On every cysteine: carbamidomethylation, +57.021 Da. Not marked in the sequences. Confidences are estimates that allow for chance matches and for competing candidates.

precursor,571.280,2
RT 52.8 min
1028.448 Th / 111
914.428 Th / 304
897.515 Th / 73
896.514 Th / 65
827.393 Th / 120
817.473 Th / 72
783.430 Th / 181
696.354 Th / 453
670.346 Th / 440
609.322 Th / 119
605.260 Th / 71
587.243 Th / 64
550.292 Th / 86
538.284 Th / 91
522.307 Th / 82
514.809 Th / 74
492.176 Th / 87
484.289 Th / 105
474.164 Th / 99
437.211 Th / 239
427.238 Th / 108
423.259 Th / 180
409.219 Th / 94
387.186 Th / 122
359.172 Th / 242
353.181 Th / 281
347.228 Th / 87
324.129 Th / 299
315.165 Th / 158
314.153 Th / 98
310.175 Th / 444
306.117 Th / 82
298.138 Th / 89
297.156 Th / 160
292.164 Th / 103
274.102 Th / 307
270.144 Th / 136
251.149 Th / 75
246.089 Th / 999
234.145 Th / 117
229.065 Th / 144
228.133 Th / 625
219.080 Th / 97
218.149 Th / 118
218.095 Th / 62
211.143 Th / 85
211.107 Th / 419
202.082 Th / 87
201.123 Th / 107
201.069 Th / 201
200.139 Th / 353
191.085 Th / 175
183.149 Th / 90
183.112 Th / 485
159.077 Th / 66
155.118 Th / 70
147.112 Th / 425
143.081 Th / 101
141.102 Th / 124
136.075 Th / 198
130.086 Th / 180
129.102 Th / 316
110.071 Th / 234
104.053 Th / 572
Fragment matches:
m/z 104.05: Imm-M
m/z 129.10: y1-H2O
m/z 130.09: y1-NH3
m/z 136.08: Imm-Y
m/z 147.11: y1
m/z 200.14: a2
m/z 211.11: b2-NH3
m/z 228.13: b2
m/z 274.10: int. SAD
m/z 292.16: y2-H2O
m/z 297.16: b3-H2O
m/z 298.14: b3-NH3
m/z 310.18: y2
m/z 315.17: b3
m/z 387.19: int. SADI
m/z 423.26: y3
m/z 538.28: y4
m/z 587.24: b6-NH3
m/z 609.32: y5
m/z 696.35: y6
m/z 827.39: y7
m/z 914.43: y8
Possible identities:
#1 LNSMSADIYK (confidence 0.99)
Modifications: none
Elemental formula: C49H80N12O17S
Theoretical neutral mass: 1140.5485 Da
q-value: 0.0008
Likely interfering peptide: MNLIGEHLSK, charge 2, m/z 571.30; its peaks: y2 234.15, b2 246.09, y3 347.23, b3 359.17, y4 484.29, y6 670.35, y7 783.43, y8 896.51

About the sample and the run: The digest was prepared with trypsin. The peptide ions were fragmented by HCD; the mass spectrometer was Q Exactive.